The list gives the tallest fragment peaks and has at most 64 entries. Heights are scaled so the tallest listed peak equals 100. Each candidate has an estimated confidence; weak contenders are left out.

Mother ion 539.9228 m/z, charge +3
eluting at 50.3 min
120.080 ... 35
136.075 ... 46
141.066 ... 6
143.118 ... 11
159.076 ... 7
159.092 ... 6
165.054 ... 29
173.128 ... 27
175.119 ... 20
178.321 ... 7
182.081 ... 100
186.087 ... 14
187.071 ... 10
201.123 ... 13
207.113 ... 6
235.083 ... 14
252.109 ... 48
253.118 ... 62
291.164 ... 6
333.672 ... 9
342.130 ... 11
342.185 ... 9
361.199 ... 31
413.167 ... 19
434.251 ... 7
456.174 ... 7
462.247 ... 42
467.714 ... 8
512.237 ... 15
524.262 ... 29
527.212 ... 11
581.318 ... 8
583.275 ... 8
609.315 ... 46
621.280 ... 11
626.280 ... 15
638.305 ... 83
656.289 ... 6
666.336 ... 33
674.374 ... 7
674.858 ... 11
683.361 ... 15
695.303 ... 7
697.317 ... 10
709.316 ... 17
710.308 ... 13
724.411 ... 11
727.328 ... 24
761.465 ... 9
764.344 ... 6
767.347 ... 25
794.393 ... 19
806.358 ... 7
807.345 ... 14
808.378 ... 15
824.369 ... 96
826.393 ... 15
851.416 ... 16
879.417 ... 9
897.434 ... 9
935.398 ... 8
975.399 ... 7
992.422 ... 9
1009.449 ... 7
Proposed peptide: NHPLFGQGENYWR
Reliability: 99%
Not ruled out: -
Mods: none | Monoisotopic mass: 1616.7484 Da | Matched intensity: 56% | Backbone bonds with an ion: 10 of 12 | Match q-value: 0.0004
Marked peaks:
120.080 ... 35 <immonium F>
136.075 ... 46 <immonium Y>
141.066 ... 6 <?>
143.118 ... 11 <?>
159.076 ... 7 <internal GE-CO>
159.092 ... 6 <immonium W>
165.054 ... 29 <?>
173.128 ... 27 <?>
175.119 ... 20 <y1>
178.321 ... 7 <?>
182.081 ... 100 <?>
186.087 ... 14 <internal GQ>
187.071 ... 10 <internal GE>
201.123 ... 13 <?>
207.113 ... 6 <?>
235.083 ... 14 <b2-NH3>
252.109 ... 48 <b2>
253.118 ... 62 <?>
291.164 ... 6 <?>
333.672 ... 9 <b6^2>
342.130 ... 11 <?>
342.185 ... 9 <?>
361.199 ... 31 <y2>
413.167 ... 19 <?>
434.251 ... 7 <a4>
456.174 ... 7 <?>
462.247 ... 42 <b4>
467.714 ... 8 <y7-H2O^2>
512.237 ... 15 <?>
524.262 ... 29 <y3>
527.212 ... 11 <?>
581.318 ... 8 <a5>
583.275 ... 8 <?>
609.315 ... 46 <b5>
621.280 ... 11 <y4-NH3>
626.280 ... 15 <?>
638.305 ... 83 <y4>
656.289 ... 6 <?>
666.336 ... 33 <b6>
674.374 ... 7 <?>
674.858 ... 11 <?>
683.361 ... 15 <?>
695.303 ... 7 <?>
697.317 ... 10 <?>
709.316 ... 17 <?>
710.308 ... 13 <?>
724.411 ... 11 <?>
727.328 ... 24 <?>
761.465 ... 9 <?>
764.344 ... 6 <?>
767.347 ... 25 <y5>
794.393 ... 19 <b7>
806.358 ... 7 <y6-H2O>
807.345 ... 14 <y6-NH3>
808.378 ... 15 <?>
824.369 ... 96 <y6>
826.393 ... 15 <?>
851.416 ... 16 <b8>
879.417 ... 9 <?>
897.434 ... 9 <?>
935.398 ... 8 <y7-NH3>
975.399 ... 7 <?>
992.422 ... 9 <y8-NH3>
1009.449 ... 7 <y8>

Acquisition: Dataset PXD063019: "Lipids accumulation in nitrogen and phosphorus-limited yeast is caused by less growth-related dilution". The study covers Yarrowia lipolytica and Rhodotorula toruloides. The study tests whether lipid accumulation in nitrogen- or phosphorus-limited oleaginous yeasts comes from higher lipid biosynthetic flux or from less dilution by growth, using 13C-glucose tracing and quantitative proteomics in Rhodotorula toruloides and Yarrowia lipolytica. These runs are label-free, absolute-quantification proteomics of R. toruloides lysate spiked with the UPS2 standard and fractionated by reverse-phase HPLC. Conditions of this sample: strain: IFO0880; material: cells; method: label-free data-dependent acquisition, Orbitrap Fusion Lumos. The proteins underwent trypsin digestion. Fragmented by HCD.